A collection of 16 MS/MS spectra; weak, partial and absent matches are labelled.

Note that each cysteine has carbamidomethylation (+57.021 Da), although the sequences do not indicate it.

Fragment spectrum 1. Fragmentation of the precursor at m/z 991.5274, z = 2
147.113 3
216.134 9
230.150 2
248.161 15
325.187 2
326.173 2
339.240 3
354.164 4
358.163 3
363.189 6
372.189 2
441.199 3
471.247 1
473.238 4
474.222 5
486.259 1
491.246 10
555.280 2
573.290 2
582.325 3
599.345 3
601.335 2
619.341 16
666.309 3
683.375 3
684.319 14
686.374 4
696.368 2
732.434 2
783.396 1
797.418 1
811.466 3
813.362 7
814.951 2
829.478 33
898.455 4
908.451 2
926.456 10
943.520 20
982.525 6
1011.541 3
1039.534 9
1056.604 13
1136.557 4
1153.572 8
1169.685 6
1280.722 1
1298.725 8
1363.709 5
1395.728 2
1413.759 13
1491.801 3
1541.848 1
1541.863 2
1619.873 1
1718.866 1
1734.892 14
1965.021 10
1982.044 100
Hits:
1. [Gln->pyro-Glu]-QEISKDELLNPIKQDTK: 0.99
Peak identities:
| m/z | ion |
|---|---|
| 147.11 | y1 |
| 248.16 | y2 |
| 363.19 | y3 |
| 491.25 | y4 |
| 619.34 | y5 |
| 732.43 | y6 |
| 829.48 | y7 |
| 943.52 | y8 |
| 1056.60 | y9 |
| 1169.69 | y10 |
| 1298.73 | y11 |
| 1413.76 | y12 |
| 1541.85 | y13 |
| 814.95 | y14(2+) |
| 354.16 | b3 |
| 441.20 | b4 |
| 684.32 | b6 |
| 813.36 | b7 |
| 926.46 | b8 |
| 1039.53 | b9 |
| 1153.57 | b10 |
| 1363.71 | b12 |
| 1491.80 | b13 |
| 1619.87 | b14 |
| 1734.89 | b15 |
| 230.15 | y2-18 |
| 473.24 | y4-18 |
| 474.22 | y4-17 |
| 601.34 | y5-18 |
| 811.47 | y7-18 |
| 1280.72 | y11-18 |
| 666.31 | b6-18 |
| 1136.56 | b10-17 |
| 326.17 | a3 |
| 898.46 | a8 |
| 1011.54 | a9 |
| 982.53 | precursor-18(2+) |
| 1982.04 | precursor |
| 216.13 | SK internal |
| 325.19 | LNP internal |
| 339.24 | PIK internal |
| 358.16 | DEL internal |
| 372.19 | KQD internal |
| 471.25 | DELL internal |
| 486.26 | KDEL internal |
| 582.33 | PIKQD internal |
| 683.38 | PIKQDT internal |

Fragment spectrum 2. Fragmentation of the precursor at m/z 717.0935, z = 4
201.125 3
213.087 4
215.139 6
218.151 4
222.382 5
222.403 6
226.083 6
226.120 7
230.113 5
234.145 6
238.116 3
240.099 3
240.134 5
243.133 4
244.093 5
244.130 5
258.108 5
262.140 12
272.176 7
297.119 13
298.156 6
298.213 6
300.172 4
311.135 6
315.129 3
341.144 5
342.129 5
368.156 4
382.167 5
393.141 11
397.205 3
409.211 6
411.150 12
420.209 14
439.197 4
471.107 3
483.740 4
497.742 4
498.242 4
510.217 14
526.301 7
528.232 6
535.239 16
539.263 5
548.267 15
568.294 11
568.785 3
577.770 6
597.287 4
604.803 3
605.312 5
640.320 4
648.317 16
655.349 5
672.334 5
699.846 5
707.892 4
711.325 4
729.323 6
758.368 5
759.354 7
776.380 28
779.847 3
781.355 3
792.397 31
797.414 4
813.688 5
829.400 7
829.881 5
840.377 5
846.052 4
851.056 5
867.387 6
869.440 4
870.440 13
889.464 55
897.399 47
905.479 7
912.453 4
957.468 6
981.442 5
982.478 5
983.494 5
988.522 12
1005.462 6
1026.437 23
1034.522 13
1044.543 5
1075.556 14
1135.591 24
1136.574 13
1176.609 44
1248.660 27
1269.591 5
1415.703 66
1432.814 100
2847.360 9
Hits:
1. KWLEDQGHTLVTTSDKEGENSTFDK: 0.99
Peak identities:
| m/z | ion |
|---|---|
| 262.14 | y2 |
| 409.21 | y3 |
| 597.29 | y5 |
| 711.33 | y6 |
| 840.38 | y7 |
| 897.40 | y8 |
| 1026.44 | y9 |
| 577.77 | y10(2+) |
| 729.32 | y13(2+) |
| 779.85 | y14(2+) |
| 851.06 | y23(3+) |
| 672.33 | b5 |
| 497.74 | b8(2+) |
| 548.27 | b9(2+) |
| 604.80 | b10(2+) |
| 244.13 | y2-18 |
| 298.16 | b2-17 |
| 420.21 | b7-18(2+) |
| 539.26 | b9-18(2+) |
| 498.24 | b8(2+) 13C |

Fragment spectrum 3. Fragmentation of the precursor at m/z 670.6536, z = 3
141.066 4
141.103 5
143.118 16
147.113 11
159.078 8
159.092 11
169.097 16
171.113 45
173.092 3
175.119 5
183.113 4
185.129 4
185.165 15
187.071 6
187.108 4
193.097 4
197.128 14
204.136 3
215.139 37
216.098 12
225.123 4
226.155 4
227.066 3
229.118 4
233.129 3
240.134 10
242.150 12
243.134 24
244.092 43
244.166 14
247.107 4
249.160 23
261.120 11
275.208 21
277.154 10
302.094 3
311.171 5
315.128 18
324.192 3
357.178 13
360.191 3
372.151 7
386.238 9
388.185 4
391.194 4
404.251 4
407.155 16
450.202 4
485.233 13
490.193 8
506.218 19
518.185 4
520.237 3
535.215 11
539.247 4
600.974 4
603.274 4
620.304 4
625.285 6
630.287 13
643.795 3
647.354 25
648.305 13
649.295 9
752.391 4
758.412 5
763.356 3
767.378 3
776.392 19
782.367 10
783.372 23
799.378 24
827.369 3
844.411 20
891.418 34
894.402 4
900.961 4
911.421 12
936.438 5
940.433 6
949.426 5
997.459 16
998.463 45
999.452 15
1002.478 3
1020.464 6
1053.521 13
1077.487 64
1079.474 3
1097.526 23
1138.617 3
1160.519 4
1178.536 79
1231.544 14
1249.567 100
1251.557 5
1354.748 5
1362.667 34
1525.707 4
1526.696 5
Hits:
1. LGADQYIATGEDEGWEKK: 0.99
Peak identities:
| m/z | ion |
|---|---|
| 147.11 | y1 |
| 275.21 | y2 |
| 404.25 | y3 |
| 647.35 | y5 |
| 776.39 | y6 |
| 891.42 | y7 |
| 1020.46 | y8 |
| 1077.49 | y9 |
| 539.25 | y9(2+) |
| 1178.54 | y10 |
| 1249.57 | y11 |
| 625.29 | y11(2+) |
| 1362.67 | y12 |
| 1525.71 | y13 |
| 763.36 | y13(2+) |
| 171.11 | b2 |
| 242.15 | b3 |
| 357.18 | b4 |
| 485.23 | b5 |
| 648.31 | b6 |
| 386.24 | y3-18 |
| 1160.52 | y10-18 |
| 1231.54 | y11-18 |
| 911.42 | y16-18(2+) |
| 940.43 | y17-17(2+) |
| 630.29 | b6-18 |
| 143.12 | a2 |
| 620.30 | a6 |
| 141.07 | TG-18 internal |
| 159.08 | TG internal |
| 173.09 | AT internal |
| 185.13 | IA internal |
| 187.07 | AD internal |
| 216.10 | DQ-28 internal |
| 244.09 | DQ internal |
| 249.16 | YI-28 internal |
| 277.15 | YI internal |
| 315.13 | ADQ internal |
| 372.15 | GADQ internal |
| 407.16 | DQY internal |
| 520.24 | DQYI internal |
| 159.09 | imm(W) |

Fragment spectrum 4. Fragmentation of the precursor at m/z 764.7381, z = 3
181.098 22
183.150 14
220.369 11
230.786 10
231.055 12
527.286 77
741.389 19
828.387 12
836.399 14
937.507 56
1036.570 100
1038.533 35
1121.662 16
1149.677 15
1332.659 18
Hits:
1. FYTAEIVLVLEFLHEQQGR: 0.60
Peak identities:
| m/z | ion |
|---|---|
| 937.51 | b8 |
| 1036.57 | b9 |
| 1149.68 | b10 |
| 1121.66 | a10 |

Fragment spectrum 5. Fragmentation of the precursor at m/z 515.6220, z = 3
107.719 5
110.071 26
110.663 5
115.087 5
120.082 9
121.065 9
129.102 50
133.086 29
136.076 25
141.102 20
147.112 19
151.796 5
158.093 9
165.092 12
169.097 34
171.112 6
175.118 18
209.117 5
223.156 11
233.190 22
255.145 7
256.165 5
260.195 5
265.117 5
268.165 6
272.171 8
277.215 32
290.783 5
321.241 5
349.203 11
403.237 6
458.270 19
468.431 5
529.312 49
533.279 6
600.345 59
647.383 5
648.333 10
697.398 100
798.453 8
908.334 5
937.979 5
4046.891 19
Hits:
1. SKYTPAVTPAASVPR: 0.90
Peak identities:
| m/z | ion |
|---|---|
| 175.12 | y1 |
| 272.17 | y2 |
| 458.27 | y4 |
| 529.31 | y5 |
| 600.35 | y6 |
| 697.40 | y7 |
| 349.20 | y7(2+) |
| 798.45 | y8 |
| 648.33 | b6 |
| 158.09 | y1-17 |
| 255.15 | y2-17 |
| 141.10 | PA-28 internal |
| 169.10 | PA internal |
| 171.11 | AV internal |
| 265.12 | YT internal |
| 268.17 | PAV internal |
| 136.08 | imm(Y) |

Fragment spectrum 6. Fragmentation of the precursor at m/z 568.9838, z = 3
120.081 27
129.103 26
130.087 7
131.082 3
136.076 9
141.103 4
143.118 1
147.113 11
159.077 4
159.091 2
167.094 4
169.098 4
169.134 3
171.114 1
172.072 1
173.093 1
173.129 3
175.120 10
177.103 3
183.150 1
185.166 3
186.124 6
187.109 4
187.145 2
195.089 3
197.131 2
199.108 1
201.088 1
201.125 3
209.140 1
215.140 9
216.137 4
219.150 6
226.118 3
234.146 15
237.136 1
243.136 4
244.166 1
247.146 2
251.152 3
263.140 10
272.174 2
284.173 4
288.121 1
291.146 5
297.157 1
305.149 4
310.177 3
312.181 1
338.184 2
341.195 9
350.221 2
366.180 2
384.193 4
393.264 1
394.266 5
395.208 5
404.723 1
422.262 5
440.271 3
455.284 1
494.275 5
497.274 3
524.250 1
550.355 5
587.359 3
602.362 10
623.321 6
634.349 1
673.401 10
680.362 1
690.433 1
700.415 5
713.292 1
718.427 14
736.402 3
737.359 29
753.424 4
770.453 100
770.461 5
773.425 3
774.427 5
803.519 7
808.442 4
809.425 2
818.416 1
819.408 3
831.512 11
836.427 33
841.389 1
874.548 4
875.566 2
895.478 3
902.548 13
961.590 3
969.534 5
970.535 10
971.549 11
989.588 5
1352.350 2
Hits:
1. GVTHVENVVPASQIVR: 0.99
Peak identities:
| m/z | ion |
|---|---|
| 175.12 | y1 |
| 602.36 | y5 |
| 673.40 | y6 |
| 770.45 | y7 |
| 395.21 | b4 |
| 494.28 | b5 |
| 623.32 | b6 |
| 737.36 | b7 |
| 836.43 | b8 |
| 753.42 | y7-17 |
| 818.42 | b8-18 |
| 819.41 | b8-17 |
| 129.10 | a2 |
| 338.18 | VTH internal |
| 366.18 | HVE internal |
| 497.27 | PASQI internal |

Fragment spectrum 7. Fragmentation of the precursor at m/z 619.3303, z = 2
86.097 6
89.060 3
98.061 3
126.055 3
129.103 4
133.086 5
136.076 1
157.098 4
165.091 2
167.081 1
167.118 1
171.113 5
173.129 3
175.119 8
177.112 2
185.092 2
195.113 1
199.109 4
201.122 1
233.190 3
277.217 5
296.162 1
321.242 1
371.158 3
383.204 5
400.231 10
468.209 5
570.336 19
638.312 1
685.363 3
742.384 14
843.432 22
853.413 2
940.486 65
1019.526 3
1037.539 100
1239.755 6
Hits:
1. LSPPTGDGLPQR: 0.99
Peak identities:
| m/z | ion |
|---|---|
| 175.12 | y1 |
| 400.23 | y3 |
| 570.34 | y5 |
| 685.36 | y6 |
| 742.38 | y7 |
| 843.43 | y8 |
| 940.49 | y9 |
| 1037.54 | y10 |
| 201.12 | b2 |
| 383.20 | y3-17 |
| 1019.53 | y10-18 |
| 173.13 | a2 |
| 157.10 | SP-28 internal |
| 167.08 | SP-18 internal |
| 167.12 | PP-28 internal |
| 171.11 | GL internal |
| 185.09 | SP internal |
| 195.11 | PP internal |
| 199.11 | PT internal |
| 296.16 | PPT internal |
| 371.16 | PTGD internal |
| 468.21 | PPTGD internal |
| 86.10 | imm(L/I) |

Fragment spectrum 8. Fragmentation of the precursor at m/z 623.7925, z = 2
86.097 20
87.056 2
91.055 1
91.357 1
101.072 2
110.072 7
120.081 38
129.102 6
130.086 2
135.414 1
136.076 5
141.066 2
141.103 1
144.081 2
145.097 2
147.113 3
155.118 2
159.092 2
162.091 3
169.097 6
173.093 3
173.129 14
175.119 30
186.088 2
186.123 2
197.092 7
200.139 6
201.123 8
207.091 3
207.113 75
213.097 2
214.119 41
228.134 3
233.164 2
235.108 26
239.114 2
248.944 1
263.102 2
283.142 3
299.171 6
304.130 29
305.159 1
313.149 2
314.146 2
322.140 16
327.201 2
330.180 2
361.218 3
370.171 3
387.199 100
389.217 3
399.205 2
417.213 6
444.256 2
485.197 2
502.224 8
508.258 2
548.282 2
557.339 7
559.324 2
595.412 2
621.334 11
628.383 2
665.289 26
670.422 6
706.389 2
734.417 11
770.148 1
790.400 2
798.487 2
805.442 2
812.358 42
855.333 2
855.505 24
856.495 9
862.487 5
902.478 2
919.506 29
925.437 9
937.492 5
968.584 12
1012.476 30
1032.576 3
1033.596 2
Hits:
1. SFSLFYDPDR: 0.99
Peak identities:
| m/z | ion |
|---|---|
| 175.12 | y1 |
| 387.20 | y3 |
| 502.22 | y4 |
| 665.29 | y5 |
| 812.36 | y6 |
| 925.44 | y7 |
| 1012.48 | y8 |
| 235.11 | b2 |
| 322.14 | b3 |
| 370.17 | y3-17 |
| 485.20 | y4-17 |
| 304.13 | b3-18 |
| 417.21 | b4-18 |
| 207.11 | a2 |
| 173.13 | SL-28 internal |
| 201.12 | SL internal |
| 86.10 | imm(L/I) |
| 120.08 | imm(F) |
| 136.08 | imm(Y) |

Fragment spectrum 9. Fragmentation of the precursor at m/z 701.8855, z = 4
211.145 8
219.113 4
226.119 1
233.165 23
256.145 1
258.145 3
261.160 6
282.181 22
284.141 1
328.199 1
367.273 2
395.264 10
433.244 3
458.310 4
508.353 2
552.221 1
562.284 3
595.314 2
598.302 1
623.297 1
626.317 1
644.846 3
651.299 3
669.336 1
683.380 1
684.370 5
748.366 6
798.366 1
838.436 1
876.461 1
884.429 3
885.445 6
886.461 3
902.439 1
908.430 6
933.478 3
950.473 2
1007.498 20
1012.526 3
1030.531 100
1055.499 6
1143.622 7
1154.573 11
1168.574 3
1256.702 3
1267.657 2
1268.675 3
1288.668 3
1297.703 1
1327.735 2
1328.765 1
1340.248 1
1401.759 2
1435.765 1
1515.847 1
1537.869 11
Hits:
1. IFGPEMHVSGIVPLALIPGKWEASGAK: 0.99
Peak identities:
| m/z | ion |
|---|---|
| 433.24 | y5 |
| 562.28 | y6 |
| 748.37 | y7 |
| 876.46 | y8 |
| 933.48 | y9 |
| 1030.53 | y10 |
| 1143.62 | y11 |
| 1256.70 | y12 |
| 1327.74 | y13 |
| 1537.87 | y15 |
| 261.16 | b2 |
| 1055.50 | b10 |
| 1168.57 | b11 |
| 1267.66 | b12 |
| 258.15 | y3-17 |
| 1012.53 | y10-18 |
| 233.17 | a2 |
| 211.15 | PL internal |
| 282.18 | PLA internal |
| 395.26 | PLAL internal |
| 508.35 | PLALI internal |
| 598.30 | PGKWE internal |
| 669.34 | PGKWEA internal |

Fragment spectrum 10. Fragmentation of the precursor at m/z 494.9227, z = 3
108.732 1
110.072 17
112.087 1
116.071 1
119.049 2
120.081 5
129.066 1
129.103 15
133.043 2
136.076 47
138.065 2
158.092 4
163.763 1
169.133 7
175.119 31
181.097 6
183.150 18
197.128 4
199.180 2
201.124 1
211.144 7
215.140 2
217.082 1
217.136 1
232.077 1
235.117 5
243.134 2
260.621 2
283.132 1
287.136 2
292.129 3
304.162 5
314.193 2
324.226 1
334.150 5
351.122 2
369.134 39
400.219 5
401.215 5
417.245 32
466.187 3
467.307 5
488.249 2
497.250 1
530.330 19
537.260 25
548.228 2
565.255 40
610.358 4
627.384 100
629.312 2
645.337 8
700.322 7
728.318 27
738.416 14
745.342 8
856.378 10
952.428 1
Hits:
1. CAHPVYQPILER: 0.99
Peak identities:
| m/z | ion |
|---|---|
| 175.12 | y1 |
| 304.16 | y2 |
| 417.25 | y3 |
| 530.33 | y4 |
| 627.38 | y5 |
| 314.19 | y5(2+) |
| 232.08 | b2 |
| 369.13 | b3 |
| 466.19 | b4 |
| 565.26 | b5 |
| 283.13 | b5(2+) |
| 728.32 | b6 |
| 856.38 | b7 |
| 158.09 | y1-17 |
| 287.14 | y2-17 |
| 400.22 | y3-17 |
| 610.36 | y5-17 |
| 738.42 | y6-17 |
| 351.12 | b3-18 |
| 133.04 | a1 |
| 537.26 | a5 |
| 700.32 | a6 |
| 169.13 | PV-28 internal |
| 183.15 | PI-28 internal |
| 197.13 | PV internal |
| 211.14 | PI internal |
| 215.14 | LE-28 internal |
| 235.12 | HP internal |
| 243.13 | LE internal |
| 292.13 | YQ internal |
| 324.23 | PIL internal |
| 488.25 | PVYQ internal |
| 497.25 | HPVY internal |
| 110.07 | imm(H) |
| 112.09 | imm(R-17) |
| 136.08 | imm(Y) |

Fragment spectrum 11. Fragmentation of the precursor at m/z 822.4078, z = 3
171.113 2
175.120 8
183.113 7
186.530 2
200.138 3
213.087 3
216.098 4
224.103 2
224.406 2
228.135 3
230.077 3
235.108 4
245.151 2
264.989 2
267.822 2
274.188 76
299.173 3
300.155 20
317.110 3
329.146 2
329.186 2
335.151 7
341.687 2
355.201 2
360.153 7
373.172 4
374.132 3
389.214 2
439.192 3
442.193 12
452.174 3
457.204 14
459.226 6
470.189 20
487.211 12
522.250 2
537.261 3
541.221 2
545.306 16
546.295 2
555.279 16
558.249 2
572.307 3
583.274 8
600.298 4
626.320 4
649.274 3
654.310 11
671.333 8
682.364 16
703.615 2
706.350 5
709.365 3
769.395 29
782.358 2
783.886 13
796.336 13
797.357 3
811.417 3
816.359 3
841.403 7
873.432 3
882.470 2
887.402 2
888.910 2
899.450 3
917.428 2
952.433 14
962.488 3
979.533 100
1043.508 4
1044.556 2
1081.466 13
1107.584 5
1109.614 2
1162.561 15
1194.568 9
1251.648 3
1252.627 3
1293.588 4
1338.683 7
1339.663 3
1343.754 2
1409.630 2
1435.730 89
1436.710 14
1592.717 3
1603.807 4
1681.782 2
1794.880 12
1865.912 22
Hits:
1. LGSDNLALDMPSGSQPISHGVDVR: 0.99
Peak identities:
| m/z | ion |
|---|---|
| 175.12 | y1 |
| 274.19 | y2 |
| 389.21 | y3 |
| 545.31 | y5 |
| 682.36 | y6 |
| 341.69 | y6(2+) |
| 769.40 | y7 |
| 882.47 | y8 |
| 979.53 | y9 |
| 1107.58 | y10 |
| 1251.65 | y12 |
| 626.32 | y12(2+) |
| 1338.68 | y13 |
| 1435.73 | y14 |
| 783.89 | y15(2+) |
| 1681.78 | y16 |
| 841.40 | y16(2+) |
| 1794.88 | y17 |
| 1865.91 | y18 |
| 171.11 | b2 |
| 373.17 | b4 |
| 487.21 | b5 |
| 600.30 | b6 |
| 671.33 | b7 |
| 899.45 | b9 |
| 709.37 | y14-18(2+) |
| 470.19 | b5-17 |
| 583.27 | b6-17 |
| 654.31 | b7-17 |
| 952.43 | b19-17(2+) |
| 572.31 | a6 |
| 200.14 | NL-28 internal |
| 216.10 | SQ internal |
| 228.14 | NL internal |
| 230.08 | DN internal |
| 299.17 | NLA internal |
| 300.16 | ALD internal |
| 317.11 | SDN internal |
| 329.15 | PSGS internal |
| 360.15 | SGSQ internal |
| 374.13 | GSDN internal |
| 457.20 | PSGSQ internal |

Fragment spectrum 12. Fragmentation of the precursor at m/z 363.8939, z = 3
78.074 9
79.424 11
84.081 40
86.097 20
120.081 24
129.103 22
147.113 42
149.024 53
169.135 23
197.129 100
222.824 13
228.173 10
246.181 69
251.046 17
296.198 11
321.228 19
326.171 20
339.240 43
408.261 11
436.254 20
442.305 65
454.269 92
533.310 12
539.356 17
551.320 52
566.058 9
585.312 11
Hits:
1. KPLDPPPVVK: 0.99
Peak identities:
| m/z | ion |
|---|---|
| 147.11 | y1 |
| 246.18 | y2 |
| 442.31 | y4 |
| 539.36 | y5 |
| 339.24 | b3 |
| 454.27 | b4 |
| 551.32 | b5 |
| 129.10 | y1-18 |
| 228.17 | y2-18 |
| 321.23 | b3-18 |
| 436.25 | b4-18 |
| 533.31 | b5-18 |
| 169.14 | PV-28 internal |
| 197.13 | PV internal |
| 296.20 | PVV internal |
| 326.17 | PLD internal |
| 84.08 | imm(K-17) |
| 86.10 | imm(L/I) |

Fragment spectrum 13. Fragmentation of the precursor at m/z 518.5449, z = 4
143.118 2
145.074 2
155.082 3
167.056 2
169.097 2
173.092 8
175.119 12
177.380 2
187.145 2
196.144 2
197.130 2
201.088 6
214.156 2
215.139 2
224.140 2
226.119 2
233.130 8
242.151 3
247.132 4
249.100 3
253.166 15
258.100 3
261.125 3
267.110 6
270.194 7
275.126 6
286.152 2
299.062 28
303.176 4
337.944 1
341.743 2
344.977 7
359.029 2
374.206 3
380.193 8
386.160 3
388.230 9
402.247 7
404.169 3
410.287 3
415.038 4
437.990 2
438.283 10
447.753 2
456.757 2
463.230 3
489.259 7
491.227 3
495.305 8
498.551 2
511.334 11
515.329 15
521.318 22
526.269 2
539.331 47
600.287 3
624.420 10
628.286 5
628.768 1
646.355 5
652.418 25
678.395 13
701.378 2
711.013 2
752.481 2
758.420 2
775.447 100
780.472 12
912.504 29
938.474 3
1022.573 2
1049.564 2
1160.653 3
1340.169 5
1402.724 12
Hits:
1. IRPATLQIEHHPYLVQR: 0.99
Peak identities:
| m/z | ion |
|---|---|
| 175.12 | y1 |
| 303.18 | y2 |
| 402.25 | y3 |
| 515.33 | y4 |
| 678.40 | y5 |
| 775.45 | y6 |
| 388.23 | y6(2+) |
| 912.50 | y7 |
| 456.76 | y7(2+) |
| 1049.56 | y8 |
| 646.36 | y10(2+) |
| 270.19 | b2 |
| 438.28 | b4 |
| 539.33 | b5 |
| 652.42 | b6 |
| 780.47 | b7 |
| 286.15 | y2-17 |
| 758.42 | y6-17 |
| 1402.72 | y11-17 |
| 701.38 | y11-18(2+) |
| 253.17 | b2-17 |
| 521.32 | b5-18 |
| 410.29 | a4 |
| 511.33 | a5 |
| 624.42 | a6 |
| 752.48 | a7 |
| 155.08 | AT-18 internal |
| 169.10 | PA internal |
| 173.09 | AT internal |
| 187.15 | TL-28 internal |
| 197.13 | TL-18 internal |
| 214.16 | LQ-28 internal |
| 215.14 | TL internal |
| 233.13 | PY-28 internal |
| 242.15 | LQ internal |
| 247.13 | HH-28 internal |
| 249.10 | EH-18 internal |
| 261.13 | PY internal |
| 267.11 | EH internal |
| 275.13 | HH internal |
| 374.21 | PYL internal |
| 380.19 | IEH internal |
| 386.16 | EHH-18 internal |
| 404.17 | EHH internal |

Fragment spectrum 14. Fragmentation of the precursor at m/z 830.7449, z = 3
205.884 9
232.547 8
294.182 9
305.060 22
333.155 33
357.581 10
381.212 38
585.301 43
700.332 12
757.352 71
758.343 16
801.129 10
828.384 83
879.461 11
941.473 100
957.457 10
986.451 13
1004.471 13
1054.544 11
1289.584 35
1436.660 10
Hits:
1. QGFPSITDTGVADFILAGDGFSFK: 0.90
Peak identities:
| m/z | ion |
|---|---|
| 294.18 | y2 |
| 381.21 | y3 |
| 585.30 | y5 |
| 700.33 | y6 |
| 757.35 | y7 |
| 828.38 | y8 |
| 941.47 | y9 |
| 1054.54 | y10 |
| 333.16 | b3 |
| 1004.47 | b10 |
| 1289.58 | b13 |
| 1436.66 | b14 |
| 986.45 | b10-18 |

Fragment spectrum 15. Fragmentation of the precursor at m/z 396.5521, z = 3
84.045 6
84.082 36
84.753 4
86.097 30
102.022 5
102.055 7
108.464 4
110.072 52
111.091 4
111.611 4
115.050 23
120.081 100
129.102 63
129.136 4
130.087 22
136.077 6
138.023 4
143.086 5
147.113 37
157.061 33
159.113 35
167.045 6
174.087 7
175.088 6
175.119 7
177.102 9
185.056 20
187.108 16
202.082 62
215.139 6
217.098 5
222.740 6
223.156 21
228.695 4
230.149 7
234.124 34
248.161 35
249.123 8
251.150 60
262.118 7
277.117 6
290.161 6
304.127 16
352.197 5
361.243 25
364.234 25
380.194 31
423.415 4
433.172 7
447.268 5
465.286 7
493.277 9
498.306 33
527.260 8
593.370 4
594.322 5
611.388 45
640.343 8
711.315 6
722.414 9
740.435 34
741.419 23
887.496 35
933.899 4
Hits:
1. VSNFELHITK: 0.99
Peak identities:
| m/z | ion |
|---|---|
| 147.11 | y1 |
| 248.16 | y2 |
| 361.24 | y3 |
| 498.31 | y4 |
| 611.39 | y5 |
| 740.44 | y6 |
| 887.50 | y7 |
| 187.11 | b2 |
| 129.10 | y1-18 |
| 130.09 | y1-17 |
| 230.15 | y2-18 |
| 593.37 | y5-18 |
| 722.41 | y6-18 |
| 159.11 | a2 |
| 594.32 | precursor(2+) |
| 174.09 | SN-28 internal |
| 202.08 | SN internal |
| 215.14 | IT internal |
| 223.16 | LH-28 internal |
| 234.12 | NF-28 internal |
| 249.12 | FE-28 internal |
| 251.15 | LH internal |
| 262.12 | NF internal |
| 277.12 | FE internal |
| 352.20 | HIT internal |
| 364.23 | LHI internal |
| 380.19 | ELH internal |
| 465.29 | LHIT internal |
| 493.28 | ELHI internal |
| 527.26 | FELH internal |
| 84.05 | imm(E-18) |
| 84.08 | imm(K-17) |
| 86.10 | imm(L/I) |
| 102.06 | imm(E) |
| 110.07 | imm(H) |
| 120.08 | imm(F) |

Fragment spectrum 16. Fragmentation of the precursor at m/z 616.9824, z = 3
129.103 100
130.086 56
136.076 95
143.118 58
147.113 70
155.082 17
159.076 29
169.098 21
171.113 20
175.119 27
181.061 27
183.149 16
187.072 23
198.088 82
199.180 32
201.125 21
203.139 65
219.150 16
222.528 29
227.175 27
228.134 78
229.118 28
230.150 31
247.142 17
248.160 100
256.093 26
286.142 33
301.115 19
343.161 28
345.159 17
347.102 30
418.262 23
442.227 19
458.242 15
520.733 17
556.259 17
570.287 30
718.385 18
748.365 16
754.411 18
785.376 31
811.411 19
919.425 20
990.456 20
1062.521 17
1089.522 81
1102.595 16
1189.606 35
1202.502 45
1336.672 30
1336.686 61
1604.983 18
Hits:
1. GGLDAVFSELNRGDAVTK: 0.90
Peak identities:
| m/z | ion |
|---|---|
| 147.11 | y1 |
| 248.16 | y2 |
| 418.26 | y4 |
| 1102.60 | y10 |
| 1189.61 | y11 |
| 1336.69 | y12 |
| 718.39 | y13(2+) |
| 811.41 | y15(2+) |
| 228.13 | b3 |
| 343.16 | b4 |
| 129.10 | y1-18 |
| 130.09 | y1-17 |
| 230.15 | y2-18 |
| 201.13 | y4-17(2+) |
| 286.14 | GLD internal |

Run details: Origin (species): Verticillium dahliae JR2. Proteins were digested with trypsin. MS instrument: Q Exactive HF. Charge deconvolution was applied to those fragments whose charge was readable.